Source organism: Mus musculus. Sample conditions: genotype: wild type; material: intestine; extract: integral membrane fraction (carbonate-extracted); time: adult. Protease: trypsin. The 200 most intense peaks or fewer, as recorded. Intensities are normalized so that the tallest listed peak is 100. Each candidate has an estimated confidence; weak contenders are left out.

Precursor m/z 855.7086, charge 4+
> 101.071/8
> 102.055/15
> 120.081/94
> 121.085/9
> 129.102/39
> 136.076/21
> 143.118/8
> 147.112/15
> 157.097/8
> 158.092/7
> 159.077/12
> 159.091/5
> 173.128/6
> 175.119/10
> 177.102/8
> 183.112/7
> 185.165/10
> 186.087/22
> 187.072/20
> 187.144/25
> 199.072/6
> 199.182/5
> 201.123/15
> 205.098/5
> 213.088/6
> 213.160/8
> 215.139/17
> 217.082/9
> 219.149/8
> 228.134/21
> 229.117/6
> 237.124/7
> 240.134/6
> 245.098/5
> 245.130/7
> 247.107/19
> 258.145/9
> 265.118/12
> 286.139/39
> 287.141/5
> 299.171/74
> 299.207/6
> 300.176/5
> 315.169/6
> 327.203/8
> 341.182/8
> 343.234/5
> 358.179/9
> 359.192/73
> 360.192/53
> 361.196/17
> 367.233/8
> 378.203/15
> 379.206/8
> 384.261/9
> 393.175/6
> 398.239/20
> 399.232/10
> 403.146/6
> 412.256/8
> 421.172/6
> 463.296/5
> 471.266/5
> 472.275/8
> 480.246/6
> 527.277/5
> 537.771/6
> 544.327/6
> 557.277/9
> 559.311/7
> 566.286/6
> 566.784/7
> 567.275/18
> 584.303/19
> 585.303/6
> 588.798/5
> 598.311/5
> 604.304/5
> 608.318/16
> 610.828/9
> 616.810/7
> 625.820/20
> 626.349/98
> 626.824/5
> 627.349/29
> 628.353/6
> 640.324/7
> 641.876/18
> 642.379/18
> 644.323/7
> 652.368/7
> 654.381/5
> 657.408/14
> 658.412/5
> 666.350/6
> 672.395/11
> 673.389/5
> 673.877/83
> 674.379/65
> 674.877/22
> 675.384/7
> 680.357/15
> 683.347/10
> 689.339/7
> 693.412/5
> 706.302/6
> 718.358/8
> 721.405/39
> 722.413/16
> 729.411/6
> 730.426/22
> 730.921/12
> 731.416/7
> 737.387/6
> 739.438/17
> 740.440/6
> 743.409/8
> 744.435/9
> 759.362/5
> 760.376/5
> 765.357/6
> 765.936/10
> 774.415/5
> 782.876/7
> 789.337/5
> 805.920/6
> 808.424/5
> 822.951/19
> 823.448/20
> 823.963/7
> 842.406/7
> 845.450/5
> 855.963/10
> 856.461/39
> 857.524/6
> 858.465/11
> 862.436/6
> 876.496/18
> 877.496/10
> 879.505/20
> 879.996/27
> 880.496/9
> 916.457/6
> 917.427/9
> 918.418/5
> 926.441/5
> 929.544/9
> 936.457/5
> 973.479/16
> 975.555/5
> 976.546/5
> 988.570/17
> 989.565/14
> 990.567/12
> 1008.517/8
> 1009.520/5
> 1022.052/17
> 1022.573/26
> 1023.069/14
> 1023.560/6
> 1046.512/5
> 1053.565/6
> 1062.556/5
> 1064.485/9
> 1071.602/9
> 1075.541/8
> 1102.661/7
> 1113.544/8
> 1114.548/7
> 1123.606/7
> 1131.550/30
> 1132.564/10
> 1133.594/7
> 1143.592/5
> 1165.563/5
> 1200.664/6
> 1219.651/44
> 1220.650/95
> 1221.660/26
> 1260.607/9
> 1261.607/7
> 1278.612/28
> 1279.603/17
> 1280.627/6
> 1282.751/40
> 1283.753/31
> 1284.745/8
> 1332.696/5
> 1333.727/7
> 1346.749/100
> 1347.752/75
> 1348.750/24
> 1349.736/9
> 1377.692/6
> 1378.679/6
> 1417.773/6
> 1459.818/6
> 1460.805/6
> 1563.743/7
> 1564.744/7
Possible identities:
  TLKESLGEDTGFVGEVLNAIPM[Oxidation]LLHIPGLPDK [very high, 99%]
Calculated mass: 3418.8058 Da | Mass error: -0.1 ppm | Share of listed intensity explained: 62% | Bond coverage: 25 of 31 | Source protein: Cytochrome P450 2D26 (Cyp2d26, Q8CIM7) | Location: 211-242 | Neutral mass: 3418.805 Da | Residues whose order the peaks leave open: T1-L2, G14-E15, P21-M22, P27-L29
Peak identities:
mz,ion
102.055,immonium E
120.081,immonium F
121.085,immonium F isotope
129.102,y1-18
147.112,y1
157.097,internal-VG
158.092,internal-NA-28
159.077,internal-TG
173.128,internal-SL-28
177.102,internal-GF-28
183.112,internal-SL-18
185.165,internal-VL-28
186.087,internal-NA
187.072,internal-GE
187.144,a2
199.072,internal-ES-18
201.123,internal-SL
205.098,internal-GF
213.088,internal-PD
213.160,internal-VL
215.139,b2
217.082,internal-ES
228.134,internal-LN
229.117,internal-EV
240.134,internal-KE-18
258.145,internal-KE
286.139,internal-VGE
287.141,internal-VGE isotope
299.171,internal-LNA
300.176,internal-LNA isotope
327.203,internal-VLN
341.182,y3-18
343.234,b3
358.179,internal-IPM[Oxidation]
359.192,y3
398.239,internal-VLNA
403.146,internal-GEDT
412.256,internal-LNAI
421.172,internal-DTGF
471.266,internal-IPM[Oxidation]L
472.275,b4
480.246,internal-PGLPD
537.771,b10^2
557.277,b11-18^2
559.311,b5
566.286,b11^2
566.784,b11^2 isotope
608.318,internal-PM[Oxidation]LLH
626.349,y6
627.349,y6 isotope
628.353,y6 2nd isotope
641.876,y12-64^2
642.379,y12-64^2 isotope
654.381,b6-18
672.395,b6
673.877,y12^2
674.379,y12^2 isotope
674.877,y12^2 2nd isotope
675.384,y12^2 3rd isotope
689.339,b13^2
721.405,y13-18^2
729.411,b7
730.426,y13^2
730.921,y13^2 isotope
739.438,y7
740.440,y7 isotope
765.936,y14^2
822.951,y15^2
823.448,y15^2 isotope
858.465,b8
876.496,y8
877.496,y8 isotope
879.505,y16^2
936.457,b18-18^2
973.479,b9
1022.052,y19^2
1053.565,b30^3
1071.602,y20^2
1102.661,y10
1113.544,b11-18
1114.548,b11-18 isotope
1131.550,b11
1260.607,b12-18
1261.607,b12-18 isotope
1278.612,b12
1282.751,y12-64
1283.753,y12-64 isotope
1284.745,y12-64 2nd isotope
1332.696,b25-17^2
1346.749,y12
1347.752,y12 isotope
1348.750,y12 2nd isotope
1377.692,b13
1459.818,y13
1563.743,b15
1564.744,b15 isotope